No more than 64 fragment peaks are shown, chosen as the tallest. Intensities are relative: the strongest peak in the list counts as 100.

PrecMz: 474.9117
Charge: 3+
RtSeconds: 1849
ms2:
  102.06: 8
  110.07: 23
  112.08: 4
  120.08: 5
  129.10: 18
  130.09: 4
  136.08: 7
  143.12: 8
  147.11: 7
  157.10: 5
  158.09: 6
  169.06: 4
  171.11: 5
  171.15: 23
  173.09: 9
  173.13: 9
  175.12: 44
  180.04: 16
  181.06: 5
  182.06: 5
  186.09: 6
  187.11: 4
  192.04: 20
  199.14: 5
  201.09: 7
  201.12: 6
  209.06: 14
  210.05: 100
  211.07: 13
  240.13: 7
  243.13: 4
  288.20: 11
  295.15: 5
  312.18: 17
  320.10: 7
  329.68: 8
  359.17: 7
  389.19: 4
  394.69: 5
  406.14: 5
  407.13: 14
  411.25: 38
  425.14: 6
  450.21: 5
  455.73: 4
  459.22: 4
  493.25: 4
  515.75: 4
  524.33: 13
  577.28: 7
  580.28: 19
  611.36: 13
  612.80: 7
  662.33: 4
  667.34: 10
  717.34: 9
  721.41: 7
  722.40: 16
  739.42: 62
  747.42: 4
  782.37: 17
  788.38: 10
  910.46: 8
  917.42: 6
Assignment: VVANEKDSYELR
Confidence: 99%
Modifications: none | Precursor mass error: -1.3 ppm | Explained intensity: 23% | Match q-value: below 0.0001 | Protein match: Large ribosomal subunit protein eL22 (RpL22, P50887) | Protein positions: 273-284 | Protein's organism: Drosophila melanogaster | Precursor neutral mass: 1421.713 Da | Residues the ladder does not order: N4-E5, S8-E10
Assignments:
102.06 → imm E
136.08 → imm Y
158.09 → y1-NH3
171.15 → a2
175.12 → y1
199.14 → b2
288.20 → y2
312.18 → b6-H2O++
455.73 → y7++
577.28 → y9++
612.80 → y10++
662.33 → y11++
667.34 → y5
782.37 → y6
910.46 → y7

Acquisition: Taxonomy: Drosophila melanogaster. The protease used was trypsin. Mass spectrometer Q Exactive, fragmentation HCD.